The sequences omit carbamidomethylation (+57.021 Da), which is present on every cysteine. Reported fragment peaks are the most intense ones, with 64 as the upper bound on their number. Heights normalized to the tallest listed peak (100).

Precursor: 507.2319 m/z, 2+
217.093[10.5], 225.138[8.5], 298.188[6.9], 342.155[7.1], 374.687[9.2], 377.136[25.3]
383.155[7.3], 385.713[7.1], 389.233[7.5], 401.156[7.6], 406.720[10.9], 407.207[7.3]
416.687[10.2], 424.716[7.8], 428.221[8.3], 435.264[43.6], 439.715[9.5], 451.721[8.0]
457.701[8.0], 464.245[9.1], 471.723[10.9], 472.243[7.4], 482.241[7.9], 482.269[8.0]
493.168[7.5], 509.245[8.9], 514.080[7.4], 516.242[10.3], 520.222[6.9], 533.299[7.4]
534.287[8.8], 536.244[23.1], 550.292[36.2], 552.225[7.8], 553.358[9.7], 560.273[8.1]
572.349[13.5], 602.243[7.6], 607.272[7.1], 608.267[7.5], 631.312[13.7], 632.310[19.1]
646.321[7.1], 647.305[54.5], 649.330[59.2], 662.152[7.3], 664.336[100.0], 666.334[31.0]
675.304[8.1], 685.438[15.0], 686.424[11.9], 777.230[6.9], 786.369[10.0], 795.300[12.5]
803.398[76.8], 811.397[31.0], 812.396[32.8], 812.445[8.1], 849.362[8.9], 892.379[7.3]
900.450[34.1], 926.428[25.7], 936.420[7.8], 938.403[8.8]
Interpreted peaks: 435.264 -> y3, 550.292 -> y4, 646.321 -> y5-H2O, 647.305 -> y5-NH3, 664.336 -> y5, 811.397 -> y6, 926.428 -> y7
Call: SDFNDFIR (secure)
Mods: none | Formula: C45H64N12O15 | Precursor mass error: -12.0 ppm | Cleavages seen: 5 of 7 | Observed mass: 1012.449 Da | Residues the ladder does not order: F6-R8

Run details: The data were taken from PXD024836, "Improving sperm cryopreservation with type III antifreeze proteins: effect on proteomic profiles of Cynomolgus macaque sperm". Sample details: organism: Macaca fascicularis; material: sperm. The digestion used trypsin. The instrument was timsTOF Pro.